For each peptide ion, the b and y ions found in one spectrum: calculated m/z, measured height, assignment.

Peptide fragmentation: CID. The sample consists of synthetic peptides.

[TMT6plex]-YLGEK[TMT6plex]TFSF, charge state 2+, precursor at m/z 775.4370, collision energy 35
393.234 = 42 (b1)
400.187 = 27 (y3)
506.318 = 25 (b2)
525.323 = 30 (b5++)
563.339 = 10 (b3)
575.847 = 48 (b6++)
649.381 = 65 (b7++)
692.382 = 100 (b4)
858.492 = 33 (y5)
987.535 = 8 (y6)
1044.556 = 58 (y7)
1049.640 = 3 (b5)
1150.687 = 2 (b6)
1157.640 = 50 (y8)

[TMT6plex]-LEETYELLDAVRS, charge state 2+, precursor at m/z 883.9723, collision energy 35
343.254 = 78 (b1)
361.219 = 11 (y3)
432.257 = 89 (y4)
472.297 = 44 (b2)
583.806 = 33 (y10++)
601.339 = 56 (b3)
648.328 = 11 (y11++)
702.387 = 22 (b4)
712.849 = 22 (y12++)
773.452 = 44 (y7)
831.451 = 89 (b12++)
865.450 = 89 (b5)
902.494 = 11 (y8)
994.493 = 78 (b6)
1065.557 = 22 (y9)
1107.577 = 56 (b7)
1166.605 = 33 (y10)
1220.661 = 22 (b8)
1295.648 = 11 (y11)
1335.688 = 100 (b9)
1406.725 = 11 (b10)
1424.690 = 33 (y12)

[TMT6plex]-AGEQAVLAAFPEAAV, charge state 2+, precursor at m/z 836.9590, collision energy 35
486.256 = 40 (y5)
487.271 = 6 (b3)
615.330 = 1 (b4)
633.324 = 55 (y6)
686.367 = 3 (b5)
704.361 = 11 (y7)
775.398 = 12 (y8)
785.435 = 16 (b6)
888.483 = 13 (y9)
898.520 = 14 (b7)
969.557 = 20 (b8)
987.551 = 1 (y10)
1040.594 = 66 (b9)
1186.647 = 4 (y12)
1187.662 = 100 (b10)

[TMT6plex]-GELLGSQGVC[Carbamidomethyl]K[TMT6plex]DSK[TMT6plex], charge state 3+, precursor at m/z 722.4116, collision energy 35
287.192 = 2 (b1)
376.276 = 5 (y1)
416.234 = 14 (b2)
463.308 = 56 (y2)
468.300 = 5 (y4++)
529.318 = 15 (b3)
548.315 = 15 (y5++)
578.335 = 8 (y3)
597.849 = 6 (y6++)
626.360 = 11 (y7++)
642.402 = 14 (b4)
690.389 = 8 (y8++)
699.424 = 6 (b5)
733.906 = 5 (y9++)
762.416 = 31 (y10++)
786.456 = 4 (b6)
794.450 = 9 (b11++)
818.958 = 19 (y11++)
851.964 = 100 (b12++)
875.500 = 22 (y12++)
895.480 = 7 (b13++)
914.514 = 6 (b7)
935.593 = 3 (y4)
940.022 = 4 (y13++)
971.536 = 6 (b8)
1070.604 = 4 (b9)
1095.623 = 6 (y5)
1230.635 = 1 (b10)
1251.713 = 2 (y7)

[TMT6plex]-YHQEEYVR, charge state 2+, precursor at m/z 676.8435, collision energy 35
274.187 = 8 (y2)
393.234 = 36 (b1)
394.200 = 12 (b4++)
437.251 = 48 (y3)
458.722 = 60 (b5++)
480.730 = 12 (y7++)
530.292 = 52 (b2)
540.253 = 44 (b6++)
566.293 = 64 (y4)
589.788 = 16 (b7++)
658.351 = 100 (b3)
695.336 = 12 (y5)
787.394 = 60 (b4)
823.394 = 24 (y6)
916.436 = 64 (b5)
960.453 = 84 (y7)
1079.500 = 24 (b6)
1178.568 = 40 (b7)

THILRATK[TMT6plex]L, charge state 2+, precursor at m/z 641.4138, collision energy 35
239.114 = 41 (b2)
352.198 = 47 (b3)
409.276 = 3 (y5++)
465.282 = 12 (b4)
465.819 = 12 (y6++)
489.360 = 22 (y2)
522.361 = 25 (y7++)
575.867 = 100 (b8++)
590.407 = 53 (y3)
621.383 = 34 (b5)
661.445 = 72 (y4)
692.420 = 3 (b6)
793.468 = 6 (b7)
817.546 = 9 (y5)
930.630 = 16 (y6)
1043.714 = 16 (y7)

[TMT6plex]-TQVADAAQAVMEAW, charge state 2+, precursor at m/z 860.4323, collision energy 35
405.177 = 4 (y3)
459.276 = 4 (b2)
536.217 = 25 (y4)
558.345 = 8 (b3)
629.382 = 8 (b4)
635.286 = 12 (y5)
706.323 = 8 (y6)
744.409 = 17 (b5)
815.446 = 21 (b6)
834.381 = 25 (y7)
886.483 = 21 (b7)
905.419 = 8 (y8)
976.456 = 8 (y9)
1014.542 = 21 (b8)
1085.579 = 33 (b9)
1091.483 = 4 (y10)
1162.520 = 4 (y11)
1184.647 = 100 (b10)
1315.688 = 17 (b11)
1444.730 = 8 (b12)

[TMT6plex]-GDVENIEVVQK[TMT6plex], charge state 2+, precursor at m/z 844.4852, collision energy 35
287.192 = 6 (b1)
376.276 = 51 (y1)
402.219 = 100 (b2)
501.287 = 27 (b3)
504.334 = 68 (y2)
603.403 = 83 (y3)
630.330 = 61 (b4)
701.393 = 1 (y10++)
702.471 = 64 (y4)
744.373 = 73 (b5)
831.514 = 47 (y5)
857.457 = 54 (b6)
944.598 = 28 (y6)
986.499 = 96 (b7)
1058.641 = 58 (y7)
1085.568 = 77 (b8)
1184.636 = 64 (b9)
1187.683 = 35 (y8)
1286.752 = 51 (y9)
1312.695 = 30 (b10)
1401.779 = 6 (y10)

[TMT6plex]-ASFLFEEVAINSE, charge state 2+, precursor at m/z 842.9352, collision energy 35
301.207 = 3 (b1)
349.135 = 36 (y3)
462.219 = 15 (y4)
533.257 = 30 (y5)
632.325 = 9 (y6)
648.392 = 12 (b4)
761.368 = 21 (y7)
795.460 = 52 (b5)
890.410 = 9 (y8)
924.503 = 18 (b6)
1037.479 = 12 (y9)
1053.545 = 21 (b7)
1150.563 = 9 (y10)
1152.614 = 70 (b8)
1223.651 = 55 (b9)
1336.735 = 100 (b10)
1450.778 = 6 (b11)

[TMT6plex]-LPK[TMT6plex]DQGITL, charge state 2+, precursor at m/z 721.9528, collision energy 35
233.150 = 1 (y2)
343.254 = 34 (b1)
456.800 = 94 (b4++)
520.829 = 16 (b5++)
531.314 = 5 (y5)
549.340 = 35 (b6++)
550.829 = 7 (y8++)
605.882 = 100 (b7++)
656.405 = 53 (b8++)
797.565 = 2 (b3)
912.592 = 22 (b4)
1003.599 = 1 (y7)
1040.651 = 1 (b5)
1097.672 = 1 (b6)
1100.651 = 64 (y8)
1210.756 = 2 (b7)

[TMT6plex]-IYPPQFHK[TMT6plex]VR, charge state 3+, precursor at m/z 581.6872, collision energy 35
175.119 = 5 (y1)
274.187 = 3 (y2)
316.226 = 6 (y3++)
343.254 = 26 (b1)
384.756 = 5 (y4++)
458.290 = 9 (y5++)
506.318 = 43 (b2)
522.319 = 2 (y6++)
556.808 = 13 (b7++)
570.846 = 18 (y7++)
603.370 = 5 (b3)
619.372 = 83 (y8++)
631.445 = 5 (y3)
700.904 = 100 (y9++)
735.437 = 26 (b8++)
768.504 = 6 (y4)
784.971 = 30 (b9++)
828.482 = 9 (b5)
915.573 = 4 (y5)
975.550 = 7 (b6)
1043.631 = 2 (y6)
1112.609 = 1 (b7)
1140.684 = 6 (y7)
1237.737 = 3 (y8)
1400.800 = 1 (y9)